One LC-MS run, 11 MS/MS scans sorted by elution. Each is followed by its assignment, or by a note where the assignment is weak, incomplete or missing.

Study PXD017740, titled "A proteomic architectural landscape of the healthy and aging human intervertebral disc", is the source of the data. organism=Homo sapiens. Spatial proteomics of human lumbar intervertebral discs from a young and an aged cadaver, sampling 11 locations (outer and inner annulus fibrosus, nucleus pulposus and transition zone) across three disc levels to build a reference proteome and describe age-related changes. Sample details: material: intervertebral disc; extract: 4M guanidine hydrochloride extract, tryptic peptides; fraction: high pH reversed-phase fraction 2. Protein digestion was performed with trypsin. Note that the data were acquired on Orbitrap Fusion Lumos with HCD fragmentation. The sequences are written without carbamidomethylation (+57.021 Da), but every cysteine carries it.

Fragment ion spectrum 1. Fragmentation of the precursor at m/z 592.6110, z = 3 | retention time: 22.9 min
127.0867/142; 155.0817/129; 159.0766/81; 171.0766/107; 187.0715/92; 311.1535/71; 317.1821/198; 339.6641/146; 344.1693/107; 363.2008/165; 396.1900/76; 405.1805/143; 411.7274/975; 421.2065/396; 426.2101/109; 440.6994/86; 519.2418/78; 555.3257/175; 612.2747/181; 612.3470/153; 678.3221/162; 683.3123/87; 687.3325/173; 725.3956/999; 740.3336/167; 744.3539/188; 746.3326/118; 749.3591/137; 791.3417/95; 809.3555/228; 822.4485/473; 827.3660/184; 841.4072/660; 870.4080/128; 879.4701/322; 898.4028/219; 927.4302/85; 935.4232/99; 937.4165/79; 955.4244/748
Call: GEP(ox)GPAGPQGAPGPAGEEGK
Reliability: very low
Alternatives: nothing close
Labelled peaks: 159.0766 is a2, 187.0715 is b2, 344.1693 is y7^2+, 396.1900 is internal P(ox)GPAG, 421.2065 is y9^2+, 519.2418 is y5, 687.3325 is y7, 744.3539 is y8, 841.4072 is y9, 935.4232 is b11

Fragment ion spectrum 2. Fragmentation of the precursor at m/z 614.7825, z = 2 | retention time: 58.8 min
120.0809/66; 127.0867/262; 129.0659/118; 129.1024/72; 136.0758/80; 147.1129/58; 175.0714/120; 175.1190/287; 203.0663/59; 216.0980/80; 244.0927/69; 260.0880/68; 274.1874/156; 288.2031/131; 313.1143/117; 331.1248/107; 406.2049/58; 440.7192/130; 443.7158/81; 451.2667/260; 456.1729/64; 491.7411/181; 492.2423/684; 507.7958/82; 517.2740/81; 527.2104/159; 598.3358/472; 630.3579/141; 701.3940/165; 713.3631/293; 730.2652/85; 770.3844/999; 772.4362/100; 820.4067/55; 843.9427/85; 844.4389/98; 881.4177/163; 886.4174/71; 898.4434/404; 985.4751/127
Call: AGN(deam)SQGDFYIR
Reliability: very high
Alternatives: nothing close
Labelled peaks: 120.0809 is imm. F, 129.0659 is b2, 136.0758 is imm. Y, 175.0714 is internal N(deam)S-CO, 175.1190 is y1, 203.0663 is internal N(deam)S, 216.0980 is a3, 244.0927 is b3, 260.0880 is internal GN(deam)S, 288.2031 is y2, 313.1143 is b4-H2O, 331.1248 is b4, 440.7192 is y7-H2O^2+, 451.2667 is y3, 598.3358 is y4, 713.3631 is y5, 770.3844 is y6, 881.4177 is y7-NH3, 898.4434 is y7, 985.4751 is y8

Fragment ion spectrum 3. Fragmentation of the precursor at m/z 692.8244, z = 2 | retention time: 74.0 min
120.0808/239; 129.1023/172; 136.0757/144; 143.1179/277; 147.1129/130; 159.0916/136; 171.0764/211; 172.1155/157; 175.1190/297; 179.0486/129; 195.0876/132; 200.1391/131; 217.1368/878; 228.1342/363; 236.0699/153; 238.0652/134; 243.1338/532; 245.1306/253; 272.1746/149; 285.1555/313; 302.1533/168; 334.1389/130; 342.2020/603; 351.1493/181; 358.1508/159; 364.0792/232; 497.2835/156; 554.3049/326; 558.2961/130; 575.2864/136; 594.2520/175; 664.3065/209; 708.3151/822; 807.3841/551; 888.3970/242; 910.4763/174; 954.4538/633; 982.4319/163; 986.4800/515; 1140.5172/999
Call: MLGEFVSETESR
Reliability: very high
Alternatives: nothing close
Labelled peaks: 120.0808 is imm. F, 175.1190 is y1, 217.1368 is a2, 245.1306 is b2, 302.1533 is b3, 334.1389 is internal GEF, 708.3151 is y6, 807.3841 is y7, 954.4538 is y8, 1140.5172 is y10

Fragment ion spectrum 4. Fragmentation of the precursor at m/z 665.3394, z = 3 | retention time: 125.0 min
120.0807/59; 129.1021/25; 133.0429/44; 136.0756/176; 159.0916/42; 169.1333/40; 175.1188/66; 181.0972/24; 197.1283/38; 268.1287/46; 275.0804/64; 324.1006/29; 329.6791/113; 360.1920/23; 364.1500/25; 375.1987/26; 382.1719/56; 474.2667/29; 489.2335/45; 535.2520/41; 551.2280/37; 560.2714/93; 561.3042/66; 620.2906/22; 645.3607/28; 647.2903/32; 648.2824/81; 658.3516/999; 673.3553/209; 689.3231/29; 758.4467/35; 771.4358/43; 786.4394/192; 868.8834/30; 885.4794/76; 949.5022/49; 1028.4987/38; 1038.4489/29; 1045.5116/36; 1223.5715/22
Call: PVYEALLYCNIPSVAER
Reliability: very high
Alternatives: nothing close
Labelled peaks: 133.0429 is imm. C(cam), 136.0756 is imm. Y, 169.1333 is a2, 175.1188 is y1, 197.1283 is b2, 275.0804 is internal CN, 324.1006 is internal YC, 329.6791 is y6^2+, 360.1920 is b3, 364.1500 is internal YEA, 375.1987 is y3, 474.2667 is y4, 489.2335 is b4, 551.2280 is internal LYCN, 560.2714 is b5, 561.3042 is y5, 645.3607 is a6, 658.3516 is y6, 673.3553 is b6, 758.4467 is a7, 771.4358 is y7, 786.4394 is b7, 885.4794 is y8, 949.5022 is b8, 1045.5116 is y9, 1223.5715 is b10

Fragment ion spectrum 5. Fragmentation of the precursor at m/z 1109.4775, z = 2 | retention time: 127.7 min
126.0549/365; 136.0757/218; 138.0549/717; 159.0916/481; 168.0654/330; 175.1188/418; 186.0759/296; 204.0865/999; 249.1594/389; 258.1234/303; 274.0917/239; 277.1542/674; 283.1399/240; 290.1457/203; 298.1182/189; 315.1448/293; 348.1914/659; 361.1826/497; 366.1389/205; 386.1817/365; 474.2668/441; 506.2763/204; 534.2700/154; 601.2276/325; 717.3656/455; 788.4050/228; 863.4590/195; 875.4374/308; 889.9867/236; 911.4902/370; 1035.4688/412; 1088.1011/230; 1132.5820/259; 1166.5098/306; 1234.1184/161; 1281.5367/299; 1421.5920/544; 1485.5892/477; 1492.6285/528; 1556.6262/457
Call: YLAWQAGM(ox)DMCSAGWLADR
Reliability: very high
Alternatives: nothing close
Labelled peaks: 136.0757 is imm. Y, 159.0916 is imm. W, 175.1188 is y1, 249.1594 is a2, 258.1234 is internal AW, 277.1542 is b2, 290.1457 is y2, 315.1448 is internal WQ, 348.1914 is b3, 361.1826 is y3, 386.1817 is internal AWQ, 474.2668 is y4, 506.2763 is a4, 534.2700 is b4, 717.3656 is y6, 788.4050 is y7, 875.4374 is y8, 1035.4688 is y9, 1166.5098 is y10, 1281.5367 is y11, 1421.5920 is y13-CH4SO, 1485.5892 is y13, 1492.6285 is y14-CH4SO, 1556.6262 is y14

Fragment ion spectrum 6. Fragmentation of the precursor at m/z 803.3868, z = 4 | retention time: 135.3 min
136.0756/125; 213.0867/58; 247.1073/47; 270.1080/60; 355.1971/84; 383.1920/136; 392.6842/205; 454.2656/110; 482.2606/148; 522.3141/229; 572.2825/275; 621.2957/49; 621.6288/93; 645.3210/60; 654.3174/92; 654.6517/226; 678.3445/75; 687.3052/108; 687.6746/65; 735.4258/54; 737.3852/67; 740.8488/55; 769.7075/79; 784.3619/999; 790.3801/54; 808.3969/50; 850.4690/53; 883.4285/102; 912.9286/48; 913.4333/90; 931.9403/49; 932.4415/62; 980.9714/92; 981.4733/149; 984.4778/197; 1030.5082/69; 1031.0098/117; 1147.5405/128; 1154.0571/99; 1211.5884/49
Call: IN(deam)GTQICPNDLVAFHDFSSDLENVPHLR with an M+1 precursor
Reliability: low
Alternatives: nothing close
Labelled peaks: 522.3141 is y4, 735.4258 is y6, 1154.0571 is y20-H2O^2+, 1211.5884 is y21^2+

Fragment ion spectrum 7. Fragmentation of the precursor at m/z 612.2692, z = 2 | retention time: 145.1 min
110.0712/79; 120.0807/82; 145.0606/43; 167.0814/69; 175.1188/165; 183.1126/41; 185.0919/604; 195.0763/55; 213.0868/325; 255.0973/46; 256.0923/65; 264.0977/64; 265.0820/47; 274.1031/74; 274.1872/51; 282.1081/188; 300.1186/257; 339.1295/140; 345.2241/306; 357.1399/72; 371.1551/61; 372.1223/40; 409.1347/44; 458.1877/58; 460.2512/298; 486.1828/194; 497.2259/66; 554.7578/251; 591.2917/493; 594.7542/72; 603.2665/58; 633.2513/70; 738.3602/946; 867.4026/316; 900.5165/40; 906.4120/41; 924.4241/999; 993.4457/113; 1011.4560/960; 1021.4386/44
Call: DPSGEFMDAVR
Reliability: very high
Alternatives: nothing close
Labelled peaks: 120.0807 is imm. F, 145.0606 is internal SG, 175.1188 is y1, 185.0919 is a2, 195.0763 is b2-H2O, 213.0868 is b2, 256.0923 is internal SGE-H2O, 274.1031 is internal SGE, 274.1872 is y2, 282.1081 is b3-H2O, 300.1186 is b3, 339.1295 is b4-H2O, 345.2241 is y3, 357.1399 is b4, 371.1551 is internal PSGE, 458.1877 is a5, 460.2512 is y4, 486.1828 is b5, 497.2259 is y9-H2O^2+, 554.7578 is y10^2+, 591.2917 is y5, 603.2665 is parent-H2O^2+, 633.2513 is b6, 738.3602 is y6, 867.4026 is y7, 906.4120 is y8-H2O, 924.4241 is y8, 993.4457 is y9-H2O, 1011.4560 is y9

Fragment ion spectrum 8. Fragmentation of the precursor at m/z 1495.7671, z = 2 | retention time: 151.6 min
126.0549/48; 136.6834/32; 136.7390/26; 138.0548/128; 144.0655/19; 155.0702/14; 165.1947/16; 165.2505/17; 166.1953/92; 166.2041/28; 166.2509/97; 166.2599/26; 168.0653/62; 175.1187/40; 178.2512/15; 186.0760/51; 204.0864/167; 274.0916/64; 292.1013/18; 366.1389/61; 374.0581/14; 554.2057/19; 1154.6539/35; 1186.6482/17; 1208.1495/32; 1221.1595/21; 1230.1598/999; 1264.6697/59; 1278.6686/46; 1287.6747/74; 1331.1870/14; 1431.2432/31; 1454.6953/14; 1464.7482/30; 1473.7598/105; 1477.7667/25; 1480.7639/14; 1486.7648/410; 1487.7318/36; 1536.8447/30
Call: no peptide assigned

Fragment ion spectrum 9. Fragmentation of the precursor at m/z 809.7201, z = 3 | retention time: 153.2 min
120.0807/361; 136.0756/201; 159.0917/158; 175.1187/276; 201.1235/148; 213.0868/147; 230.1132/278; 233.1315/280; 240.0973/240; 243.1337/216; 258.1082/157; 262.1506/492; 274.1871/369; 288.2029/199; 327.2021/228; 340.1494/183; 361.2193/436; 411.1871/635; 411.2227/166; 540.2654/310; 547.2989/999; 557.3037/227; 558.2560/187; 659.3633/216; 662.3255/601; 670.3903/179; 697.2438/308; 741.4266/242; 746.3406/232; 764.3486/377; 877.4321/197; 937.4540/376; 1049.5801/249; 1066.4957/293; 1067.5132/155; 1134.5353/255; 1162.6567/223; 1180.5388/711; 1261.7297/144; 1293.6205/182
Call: M(ox)LN(deam)TSSLLEQLNEQFN(deam)WVSR
Reliability: high
Alternatives: nothing close
Labelled peaks: 120.0807 is imm. F, 159.0917 is imm. W, 175.1187 is y1, 201.1235 is internal SL, 230.1132 is internal EQ-CO, 233.1315 is a2, 240.0973 is internal EQ-H2O, 243.1337 is internal LE, 258.1082 is internal EQ, 262.1506 is y2, 361.2193 is y3, 547.2989 is y4, 662.3255 is y5, 746.3406 is b7-H2O, 764.3486 is b7, 877.4321 is b8, 937.4540 is y7, 1066.4957 is y8, 1134.5353 is b10, 1180.5388 is y9, 1293.6205 is y10

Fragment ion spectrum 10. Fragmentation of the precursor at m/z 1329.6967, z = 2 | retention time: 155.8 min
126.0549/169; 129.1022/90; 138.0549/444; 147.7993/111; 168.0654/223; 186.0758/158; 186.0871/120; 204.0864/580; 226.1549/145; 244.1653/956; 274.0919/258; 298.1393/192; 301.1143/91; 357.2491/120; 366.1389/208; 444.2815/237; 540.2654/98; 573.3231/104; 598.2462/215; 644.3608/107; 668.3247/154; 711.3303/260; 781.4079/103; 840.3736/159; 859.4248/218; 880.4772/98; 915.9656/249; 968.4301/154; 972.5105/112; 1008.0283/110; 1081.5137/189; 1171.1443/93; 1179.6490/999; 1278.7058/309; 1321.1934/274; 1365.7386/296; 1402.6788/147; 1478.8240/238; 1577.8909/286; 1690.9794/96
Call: no peptide assigned

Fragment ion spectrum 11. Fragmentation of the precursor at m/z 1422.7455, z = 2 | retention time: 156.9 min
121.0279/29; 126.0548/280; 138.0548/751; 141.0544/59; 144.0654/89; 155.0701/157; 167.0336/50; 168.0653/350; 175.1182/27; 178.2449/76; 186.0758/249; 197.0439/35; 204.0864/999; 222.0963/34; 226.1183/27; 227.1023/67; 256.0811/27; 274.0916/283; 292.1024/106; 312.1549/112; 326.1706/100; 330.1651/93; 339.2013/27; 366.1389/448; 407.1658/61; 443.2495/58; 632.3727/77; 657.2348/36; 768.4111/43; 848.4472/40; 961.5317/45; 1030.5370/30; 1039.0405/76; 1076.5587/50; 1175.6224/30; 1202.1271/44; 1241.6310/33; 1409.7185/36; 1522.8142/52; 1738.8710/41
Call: DTIIPEVPQLTDLSFVDITDSSIGLR
Reliability: high
Alternatives: nothing close
Labelled peaks: 175.1182 is y1, 312.1549 is b3-H2O, 330.1651 is b3, 443.2495 is b4, 632.3727 is y6, 768.4111 is b7, 848.4472 is y8, 961.5317 is y9, 1030.5370 is y19-NH3^2+, 1039.0405 is y19^2+, 1076.5587 is y10, 1175.6224 is y11, 1409.7185 is y13, 1522.8142 is b14, 1738.8710 is y16